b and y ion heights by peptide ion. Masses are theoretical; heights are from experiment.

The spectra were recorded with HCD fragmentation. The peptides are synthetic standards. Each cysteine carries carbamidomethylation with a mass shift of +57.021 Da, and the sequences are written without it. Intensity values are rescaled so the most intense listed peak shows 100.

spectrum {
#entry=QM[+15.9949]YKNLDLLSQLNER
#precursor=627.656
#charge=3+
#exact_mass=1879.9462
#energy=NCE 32
m/z: 175.119; Int: 9 <y1>
m/z: 276.101; Int: 3 <b2>
m/z: 304.162; Int: 2 <y2>
m/z: 373.693; Int: 2 <y6^2>
m/z: 418.204; Int: 15 <y3>
m/z: 455.210; Int: 7 <b7^2>
m/z: 511.752; Int: 6 <b8^2>
m/z: 531.289; Int: 30 <y4>
m/z: 659.347; Int: 24 <y5>
m/z: 746.379; Int: 100 <y6>
m/z: 794.387; Int: 2 <b6>
m/z: 859.463; Int: 31 <y7>
m/z: 909.413; Int: 5 <b7>
m/z: 972.547; Int: 9 <y8>
m/z: 1022.498; Int: 3 <b8>
m/z: 1087.574; Int: 4 <y9>
}

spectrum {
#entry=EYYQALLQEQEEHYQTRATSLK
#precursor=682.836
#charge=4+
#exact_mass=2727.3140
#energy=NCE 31
m/z: 147.113; Int: 32 <y1>
m/z: 260.197; Int: 12 <y2>
m/z: 293.113; Int: 35 <b2>
m/z: 534.296; Int: 8 <y9^2>
m/z: 602.825; Int: 23 <y10^2>
m/z: 616.634; Int: 17 <y15^3>
m/z: 654.329; Int: 53 <y16^3>
m/z: 667.347; Int: 23 <y11^2>
m/z: 692.024; Int: 16 <y17^3>
m/z: 715.703; Int: 7 <y18^3>
m/z: 731.868; Int: 35 <y12^2>
m/z: 795.897; Int: 39 <y13^2>
m/z: 860.418; Int: 100 <y14^2>
m/z: 861.410; Int: 40 <b21^3>
m/z: 904.521; Int: 15 <y8>
m/z: 924.448; Int: 78 <y15^2>
m/z: 980.990; Int: 87 <y16^2>
m/z: 1037.532; Int: 27 <y17^2>
m/z: 1067.584; Int: 13 <y9>
m/z: 1073.050; Int: 44 <y18^2>
m/z: 1204.643; Int: 8 <y10>
}

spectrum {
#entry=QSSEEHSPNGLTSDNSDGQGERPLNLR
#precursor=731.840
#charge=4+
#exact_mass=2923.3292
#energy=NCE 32
m/z: 175.119; Int: 5 <y1>
m/z: 216.098; Int: 4 <b2>
m/z: 288.203; Int: 1 <y2>
m/z: 384.746; Int: 4 <y6^2>
m/z: 393.157; Int: 1 <b7^2>
m/z: 477.778; Int: 4 <y8^2>
m/z: 527.215; Int: 4 <b10^2>
m/z: 541.807; Int: 1 <y9^2>
m/z: 570.318; Int: 63 <y10^2>
m/z: 612.383; Int: 9 <y5>
m/z: 627.831; Int: 12 <y11^2>
m/z: 671.347; Int: 20 <y12^2>
m/z: 698.274; Int: 2 <b6>
m/z: 714.017; Int: 9 <y20^3>
m/z: 728.369; Int: 56 <y13^2>
m/z: 743.028; Int: 2 <y21^3>
m/z: 768.484; Int: 1 <y6>
m/z: 785.306; Int: 4 <b7>
m/z: 785.882; Int: 37 <y14^2>
m/z: 788.714; Int: 2 <y22^3>
m/z: 829.398; Int: 82 <y15^2>
m/z: 879.922; Int: 100 <y16^2>
m/z: 882.359; Int: 1 <b8>
m/z: 903.753; Int: 4 <y25^3>
m/z: 932.764; Int: 3 <y26^3>
m/z: 936.464; Int: 7 <y17^2>
m/z: 964.975; Int: 15 <y18^2>
m/z: 1021.996; Int: 5 <y19^2>
m/z: 1053.423; Int: 4 <b10>
m/z: 1070.522; Int: 16 <y20^2>
m/z: 1114.039; Int: 4 <y21^2>
m/z: 1139.628; Int: 2 <y10>
m/z: 1166.507; Int: 2 <b11>
m/z: 1182.568; Int: 1 <y22^2>
}

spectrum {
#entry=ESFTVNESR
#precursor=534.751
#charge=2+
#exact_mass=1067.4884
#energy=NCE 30
m/z: 217.082; Int: 22 <b2>
m/z: 262.151; Int: 2 <y2>
m/z: 353.180; Int: 7 <y6^2>
m/z: 364.150; Int: 23 <b3>
m/z: 391.194; Int: 1 <y3>
m/z: 426.714; Int: 9 <y7^2>
m/z: 505.237; Int: 5 <y4>
m/z: 604.305; Int: 2 <y5>
m/z: 705.353; Int: 100 <y6>
m/z: 852.421; Int: 46 <y7>
m/z: 939.453; Int: 8 <y8>
}

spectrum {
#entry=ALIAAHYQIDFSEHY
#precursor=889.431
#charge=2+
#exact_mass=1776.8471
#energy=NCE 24
m/z: 182.081; Int: 3 <y1>
m/z: 185.128; Int: 17 <b2>
m/z: 298.213; Int: 24 <b3>
m/z: 319.140; Int: 64 <y2>
m/z: 369.250; Int: 22 <b4>
m/z: 440.287; Int: 18 <b5>
m/z: 448.183; Int: 12 <y3>
m/z: 535.215; Int: 22 <y4>
m/z: 577.346; Int: 33 <b6>
m/z: 669.791; Int: 35 <y10^2>
m/z: 682.283; Int: 40 <y5>
m/z: 705.310; Int: 23 <y11^2>
m/z: 740.409; Int: 29 <b7>
m/z: 740.828; Int: 51 <y12^2>
m/z: 797.370; Int: 37 <y13^2>
m/z: 798.894; Int: 100 <b14^2>
m/z: 853.912; Int: 4 <y14^2>
m/z: 868.468; Int: 20 <b8>
m/z: 910.394; Int: 11 <y7>
m/z: 981.552; Int: 26 <b9>
m/z: 1038.453; Int: 21 <y8>
m/z: 1096.579; Int: 33 <b10>
m/z: 1201.516; Int: 41 <y9>
m/z: 1243.647; Int: 13 <b11>
m/z: 1330.679; Int: 8 <b12>
m/z: 1338.575; Int: 31 <y10>
m/z: 1409.612; Int: 16 <y11>
m/z: 1459.722; Int: 34 <b13>
m/z: 1480.649; Int: 12 <y12>
}